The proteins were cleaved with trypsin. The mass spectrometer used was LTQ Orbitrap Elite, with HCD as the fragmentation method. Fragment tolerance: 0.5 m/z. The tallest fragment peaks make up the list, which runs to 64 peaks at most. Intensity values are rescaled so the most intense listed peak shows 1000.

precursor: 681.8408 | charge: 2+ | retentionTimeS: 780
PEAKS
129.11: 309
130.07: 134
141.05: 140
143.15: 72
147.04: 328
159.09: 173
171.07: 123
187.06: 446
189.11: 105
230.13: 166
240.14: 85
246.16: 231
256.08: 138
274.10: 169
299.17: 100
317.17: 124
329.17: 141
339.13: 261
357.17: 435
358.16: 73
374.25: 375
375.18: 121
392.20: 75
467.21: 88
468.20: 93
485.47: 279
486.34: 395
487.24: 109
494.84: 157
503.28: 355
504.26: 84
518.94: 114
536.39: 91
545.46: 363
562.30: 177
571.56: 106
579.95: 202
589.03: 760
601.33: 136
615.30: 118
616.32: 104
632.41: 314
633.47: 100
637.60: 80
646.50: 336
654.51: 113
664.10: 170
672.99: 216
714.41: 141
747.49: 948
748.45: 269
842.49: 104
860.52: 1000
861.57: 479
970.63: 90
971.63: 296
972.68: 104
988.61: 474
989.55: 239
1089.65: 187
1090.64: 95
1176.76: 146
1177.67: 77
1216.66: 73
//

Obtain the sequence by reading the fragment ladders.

Since the precursor at m/z 681.8408 has charge 2+, its neutral mass is 1361.667 Da.

Beginning at water plus a proton (19.018), read the y ions from the C-terminus:
y1 147.04: +128.02 = K/Q
y3 374.25: +227.21 = tentatively A + R, or K/Q + V, or L/I + N, order unknown
y5 632.41: +258.16 = a gap consistent with E + E
y6 747.49: +115.08 = D
y7 860.52: +113.03 = L/I
y8 988.61: +128.09 = K/Q
y9 1089.65: +101.04 = T
y10 1176.76: +87.11 = S
From the final y ion to the full peptide (MH+): 185.91 = tentatively W, or A + D, or E + G, or S + V, order unknown

From the N-terminus, the b series, with one proton (1.007) as its origin:
b? 187.06: +186.05 = tentatively W, or A + D, or E + G, or S + V, order unknown
b? 274.10: +87.04 = S
b? 1216.66: +942.56 = a gap, left open
Final b -> MH+ less water: 128.00 = K/Q

Together the steps give (186.05 Da)ST(K/Q)LD(258.16 Da)(227.21 Da)(K/Q), with each open stretch written as its mass. L is written for L/I.

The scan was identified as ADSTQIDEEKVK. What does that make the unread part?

AD weighs 186.064, for the gap of 186.05.
EE weighs 258.085, for the gap of 258.16.
KV weighs 227.163, for the gap of 227.21.
Its calculated mass is 1361.667 Da, and the precursor gives 1361.667.

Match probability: 99%
Fragment assignments:
  129.11 y1-H2O
  147.04 y1
  159.09 a2
  187.06 b2
  246.16 y2 or a3
  256.08 b3-H2O
  274.10 b3
  357.17 b4-H2O
  358.16 b4-H2O isotope
  374.25 y3
  494.84 y8 2+
  503.28 b5 or y4
  545.46 y9 2+
  589.03 y10 2+
  615.30 y5-NH3
  632.41 y5
  633.47 y5 isotope
  637.60 y11-H2O 2+
  646.50 y11 2+
  672.99 prec-H2O 2+
  714.41 b7-NH3
  747.49 y6
  748.45 y6 isotope
  842.49 b8-H2O or y7-H2O
  860.52 y7
  861.57 y7 isotope
  970.63 y8-H2O
  971.63 y8-NH3 or b9-H2O
  988.61 y8
  1089.65 y9
  1090.64 y9 isotope
  1176.76 y10
  1177.67 y10 isotope
  1216.66 b11